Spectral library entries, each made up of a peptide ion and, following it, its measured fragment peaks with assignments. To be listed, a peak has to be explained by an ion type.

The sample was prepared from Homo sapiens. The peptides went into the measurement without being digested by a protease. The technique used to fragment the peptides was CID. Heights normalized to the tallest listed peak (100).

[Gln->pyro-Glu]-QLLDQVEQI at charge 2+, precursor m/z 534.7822
242.150	15	y2-H2O
243.134	8	y2-NH3
260.160	25	y2
338.208	25	b3
357.177	10	int LDQ
371.193	15	y3-H2O
389.203	31	y3
453.234	37	b4
488.272	42	y4
581.294	46	b5
616.331	24	y5
680.362	100	b6
713.341	8	y6-H2O
714.332	10	y6-NH3
731.358	63	y6
809.405	67	b7
844.444	7	y7
919.452	9	b8-H2O
937.464	56	b8
Estimated probability: 0.99